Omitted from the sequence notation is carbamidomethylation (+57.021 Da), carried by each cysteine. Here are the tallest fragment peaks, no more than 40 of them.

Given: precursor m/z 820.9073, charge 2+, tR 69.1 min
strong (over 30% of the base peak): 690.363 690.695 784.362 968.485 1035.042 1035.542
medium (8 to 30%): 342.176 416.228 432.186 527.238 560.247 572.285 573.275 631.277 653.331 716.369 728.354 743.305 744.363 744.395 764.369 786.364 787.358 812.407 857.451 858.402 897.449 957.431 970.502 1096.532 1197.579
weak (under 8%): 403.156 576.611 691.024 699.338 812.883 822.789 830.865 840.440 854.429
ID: ISGWTQALPDMVVSH
P(correct): 99%
Lower-ranked matches: nothing close
Calculated mass: 1639.8028 Da
Precursor mass error: -1.7 ppm
Share of listed intensity explained: 44%
Bonds covered: 8 of 14
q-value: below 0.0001
Cleavage: one end was not made by the enzyme
Fragment ions: 342.176 [y3], 572.285 [y5], 784.362 [y7], 897.449 [y8], 968.485 [y9], 1096.532 [y10], 1197.579 [y11], 764.369 [y14^2], 744.363 [b7], 857.451 [b8], 716.369 [a7], 432.186 [SGWT internal]

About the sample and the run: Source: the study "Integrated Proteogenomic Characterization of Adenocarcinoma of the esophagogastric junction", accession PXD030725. The sample was obtained from Homo sapiens. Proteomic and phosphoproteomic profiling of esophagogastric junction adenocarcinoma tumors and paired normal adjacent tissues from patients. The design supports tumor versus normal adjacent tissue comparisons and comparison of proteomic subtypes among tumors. Sample conditions: material: esophagogastric junction tissue. Digested with trypsin. Mass spectrometer: autoflex.